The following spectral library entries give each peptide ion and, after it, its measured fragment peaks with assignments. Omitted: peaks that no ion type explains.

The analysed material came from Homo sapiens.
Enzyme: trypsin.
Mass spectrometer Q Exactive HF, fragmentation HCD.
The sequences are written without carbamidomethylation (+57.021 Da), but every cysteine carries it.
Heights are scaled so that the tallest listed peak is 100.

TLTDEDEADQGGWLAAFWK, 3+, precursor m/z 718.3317
BEGIN PEAKS
  159.092 | 100 "immonium W"
  185.129 | 7 "LA internal"
  187.072 | 11 "AD internal"
  187.144 | 86 "a2"
  197.129 | 6 "b2-H2O"
  199.072 | 5 "TD-H2O internal"
  215.139 | 37 "b2"
  217.082 | 18 "TD internal"
  245.076 | 18 "DE internal"
  256.166 | 7 "LAA internal"
  290.150 | 7 "AAF internal"
  316.113 | 5 "DEA internal"
  333.192 | 43 "y2"
  334.156 | 8 "FW internal"
  346.124 | 8 "TDE internal"
  431.214 | 6 "b4"
  461.152 | 12 "TDED internal"
  480.262 | 25 "y3"
  551.298 | 25 "y4"
  622.335 | 42 "y5"
  657.276 | 6 "b6-H2O"
  735.420 | 33 "y6"
  786.314 | 8 "b7-H2O"
  921.498 | 8 "y7"
  978.515 | 9 "y8"
  1035.542 | 21 "y9"
END PEAKS
Conf.: 99%

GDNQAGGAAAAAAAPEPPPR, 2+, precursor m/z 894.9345
BEGIN PEAKS
  175.119 | 19 "y1"
  243.109 | 12 "NQ internal"
  269.088 | 5 "b3-H2O"
  272.172 | 5 "y2"
  287.097 | 8 "b3"
  358.135 | 9 "DNQ internal"
  369.224 | 6 "y3"
  415.157 | 7 "b4"
  449.250 | 12 "y4-NH3"
  466.277 | 100 "y4"
  469.170 | 12 "b5-NH3"
  486.194 | 13 "b5"
  526.189 | 5 "b6-NH3"
  654.248 | 7 "b8-NH3"
  692.372 | 32 "y6"
  725.282 | 5 "b9-NH3"
  763.405 | 23 "y7"
  834.445 | 20 "y8"
  884.379 | 6 "b11"
  905.483 | 26 "y9"
  976.520 | 32 "y10"
  1047.556 | 31 "y11"
  1118.596 | 34 "y12"
  1189.634 | 14 "y13"
  1246.657 | 16 "y14"
  1303.674 | 45 "y15"
  1374.708 | 27 "y16"
END PEAKS
Conf.: 99%

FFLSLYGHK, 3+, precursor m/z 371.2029
BEGIN PEAKS
  84.081 | 5 "immonium K-NH3"
  86.096 | 44 "immonium L/I"
  110.071 | 9 "immonium H"
  120.080 | 100 "immonium F"
  129.102 | 4 "y1-H2O"
  130.086 | 1 "y1-NH3"
  136.075 | 16 "immonium Y"
  147.112 | 4 "y1"
  167.092 | 3 "GH-CO internal"
  173.128 | 6 "LS-CO internal"
  195.086 | 8 "GH internal"
  201.122 | 6 "LS internal"
  233.163 | 10 "FL-CO internal"
  261.158 | 3 "FL internal"
  266.158 | 3 "y2-H2O"
  267.147 | 10 "a2"
  284.171 | 4 "y2"
  295.142 | 6 "b2"
  323.181 | 1 "y3-H2O"
  330.180 | 1 "FLS-H2O internal"
  341.190 | 6 "y3"
  348.191 | 1 "FLS internal"
  358.149 | 3 "YGH internal"
  504.251 | 6 "y4"
  617.337 | 3 "y5"
  686.356 | 1 "y6-H2O"
  704.367 | 6 "y6"
END PEAKS
Conf.: 99%

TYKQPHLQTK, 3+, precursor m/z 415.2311
BEGIN PEAKS
  86.097 | 22 "immonium L/I"
  101.071 | 20 "immonium Q"
  101.107 | 3 "immonium K"
  110.071 | 32 "immonium H"
  129.102 | 100 "y1-H2O"
  130.086 | 12 "y1-NH3"
  136.075 | 36 "immonium Y"
  147.112 | 16 "y1"
  207.123 | 4 "PH-CO internal"
  230.150 | 3 "y2-H2O"
  235.119 | 13 "PH internal"
  237.123 | 75 "a2"
  242.148 | 4 "LQ internal"
  248.161 | 14 "y2"
  251.149 | 4 "HL internal"
  257.160 | 6 "KQ internal"
  265.117 | 3 "b2"
  292.166 | 9 "YK internal"
  313.683 | 5 "y5^2+"
  348.201 | 3 "PHL internal"
  358.206 | 6 "y3-H2O"
  359.190 | 4 "y3-NH3"
  362.208 | 3 "y6^2+"
  376.218 | 5 "y3"
  378.192 | 3 "b6^2+"
  379.208 | 2 "HLQ internal"
  417.234 | 6 "y7-H2O^2+"
  417.733 | 9 "y7-NH3^2+"
  420.221 | 4 "YKQ internal"
  476.259 | 7 "QPHL internal"
  481.775 | 3 "y8-NH3^2+"
  489.304 | 12 "y4"
  490.288 | 6 "y8^2+"
  626.359 | 8 "y5"
  723.411 | 28 "y6"
  833.459 | 3 "y7-H2O"
  834.441 | 6 "y7-NH3"
END PEAKS
Conf.: 99%